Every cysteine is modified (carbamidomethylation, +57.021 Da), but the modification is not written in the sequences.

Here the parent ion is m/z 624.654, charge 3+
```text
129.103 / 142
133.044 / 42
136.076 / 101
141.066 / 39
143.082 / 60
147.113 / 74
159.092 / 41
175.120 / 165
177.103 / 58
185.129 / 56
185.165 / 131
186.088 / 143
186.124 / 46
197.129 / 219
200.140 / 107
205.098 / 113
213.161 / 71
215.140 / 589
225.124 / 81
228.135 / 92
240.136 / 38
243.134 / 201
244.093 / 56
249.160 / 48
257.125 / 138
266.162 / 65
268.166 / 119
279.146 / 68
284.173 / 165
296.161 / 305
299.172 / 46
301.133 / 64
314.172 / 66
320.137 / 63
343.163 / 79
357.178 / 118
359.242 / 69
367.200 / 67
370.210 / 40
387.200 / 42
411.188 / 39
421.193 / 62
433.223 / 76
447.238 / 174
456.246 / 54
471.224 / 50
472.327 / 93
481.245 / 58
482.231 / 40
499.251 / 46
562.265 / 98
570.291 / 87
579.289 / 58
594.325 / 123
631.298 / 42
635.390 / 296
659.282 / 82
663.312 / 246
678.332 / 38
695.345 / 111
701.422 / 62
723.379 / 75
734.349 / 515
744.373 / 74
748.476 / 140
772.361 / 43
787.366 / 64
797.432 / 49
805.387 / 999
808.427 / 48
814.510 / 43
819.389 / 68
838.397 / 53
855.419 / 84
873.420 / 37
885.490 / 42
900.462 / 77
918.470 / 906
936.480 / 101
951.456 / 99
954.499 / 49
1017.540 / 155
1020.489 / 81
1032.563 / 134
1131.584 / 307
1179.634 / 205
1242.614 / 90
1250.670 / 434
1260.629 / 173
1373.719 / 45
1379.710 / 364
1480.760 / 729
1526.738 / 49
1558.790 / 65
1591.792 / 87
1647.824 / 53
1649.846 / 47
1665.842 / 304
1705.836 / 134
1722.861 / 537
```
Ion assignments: 147.11 is y1; 284.17 is y2; 447.24 is y3; 562.27 is y4; 663.31 is y5; 734.35 is y6; 805.39 is y7; 918.47 is y8; 1017.54 is y9; 1131.58 is y10; 1260.63 is y11; 1373.72 is y12; 744.37 is y13²⁺; 1558.79 is y14; 243.13 is b2; 314.17 is b3; 499.25 is b5; 855.42 is b8; 954.50 is b9; 129.10 is y1-H2O; 266.16 is y2-H2O; 900.46 is y8-H2O; 1242.61 is y11-H2O; 225.12 is b2-H2O; 296.16 is b3-H2O; 367.20 is b4-H2O; 481.25 is b5-H2O; 482.23 is b5-NH3; 594.33 is b6-H2O; 838.40 is b8-NH3; 936.48 is b9-H2O; 215.14 is a2; 143.08 is internal AA; 185.13 is internal LA; 185.17 is internal VL-CO; 186.09 is internal AN; 200.14 is internal NL-CO; 213.16 is internal VL; 228.14 is internal NL; 244.09 is internal EN; 257.13 is internal AAN; 299.17 is internal ANL; 301.13 is internal YH; 343.16 is internal ENV; 357.18 is internal NLE; 370.21 is internal LAAN; 456.25 is internal LENV; 471.22 is internal NLEN; 136.08 is immonium Y
Assignment: ELAANLENVLAATDYHK
Posterior probability: 99%
Mods: none | Chemical formula: C82H130N22O28 | Intensity explained: 56% | Bonds covered: 15 of 16 | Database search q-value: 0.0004 | From protein: GAF domain-containing protein (HWQ14_14045, A0A7H8UFW0) | Position in protein: 142-158 | Protein's organism: Enterobacter cloacae | Neutral mass: 1870.940 Da | Order taken from the database: E1-L2

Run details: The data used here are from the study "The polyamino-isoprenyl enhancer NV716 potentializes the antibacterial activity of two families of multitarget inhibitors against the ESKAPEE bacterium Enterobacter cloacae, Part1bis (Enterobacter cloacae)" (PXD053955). The biological material was derived from Enterobacter cloacae. The study tests whether the membrane-permeabilizing enhancer NV716 lets oxadiazolone (OX) and cyclipostin/cyclophostin (CyC) inhibitors act on Enterobacter cloacae. It identifies their protein targets by click-chemistry activity-based protein profiling. Cultures were treated with alkyne probes iBPyneOX or CyC32yne plus NV716, or DMSO plus NV716 as the control. Biotin-clicked proteins were enriched on streptavidin and compared by label-free quantification. Experimental condition: strain: ATCC 23355; material: cell lysate; extract: streptavidin enrichment of click-labelled proteins. Digest: trypsin. Mass spectrometer used: Q Exactive Plus. Note that fragments of known charge are reported as if singly charged.